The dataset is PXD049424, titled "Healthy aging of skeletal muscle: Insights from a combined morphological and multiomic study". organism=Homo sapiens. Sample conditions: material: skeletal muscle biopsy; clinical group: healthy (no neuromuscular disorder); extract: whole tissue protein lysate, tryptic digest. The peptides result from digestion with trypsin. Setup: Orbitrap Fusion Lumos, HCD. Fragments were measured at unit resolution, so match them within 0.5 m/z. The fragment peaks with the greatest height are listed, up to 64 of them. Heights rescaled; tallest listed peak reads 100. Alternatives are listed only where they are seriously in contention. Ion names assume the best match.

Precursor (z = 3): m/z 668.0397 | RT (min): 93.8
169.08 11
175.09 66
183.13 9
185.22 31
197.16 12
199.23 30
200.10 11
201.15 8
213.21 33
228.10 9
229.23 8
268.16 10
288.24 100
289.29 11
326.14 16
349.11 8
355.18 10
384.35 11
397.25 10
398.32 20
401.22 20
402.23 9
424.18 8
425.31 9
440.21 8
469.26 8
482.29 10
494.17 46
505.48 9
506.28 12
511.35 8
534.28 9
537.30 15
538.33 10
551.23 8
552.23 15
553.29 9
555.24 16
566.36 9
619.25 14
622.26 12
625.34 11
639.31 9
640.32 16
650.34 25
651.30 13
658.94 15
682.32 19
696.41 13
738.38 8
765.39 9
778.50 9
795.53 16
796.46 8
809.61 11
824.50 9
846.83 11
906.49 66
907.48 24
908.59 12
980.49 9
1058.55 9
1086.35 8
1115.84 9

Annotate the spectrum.
y1 +R 175.09
y2 +I 288.24
y3 +I 401.22
y4 +C[Trioxidation] 552.23
y5 +S 639.31
y6 +V 738.38
y8 +PA 906.49
b2 +LV 213.21
b5 +IGQ 511.35
b6 +N 625.34
b8 +GI 795.53
y4-18 534.28
y5-17 622.26
a2 185.22
b7 or b14(2+) 682.32
b8 isotope 796.46
y8 isotope 907.48

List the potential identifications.
1. LVIGQNGILSTPAVSC[Trioxidation]IIR, 90%

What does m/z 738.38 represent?
The peak at m/z 738.38 is the ion y6, which here means the last 6 residues (VSCIIR), charge 1+.

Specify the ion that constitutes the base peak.
Peak at m/z 288.24, assigned y2: the last 2 residues (IR), charge 1+.

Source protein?
Phosphoglucomutase-1 (PGM1, P36871), residues 86 to 104.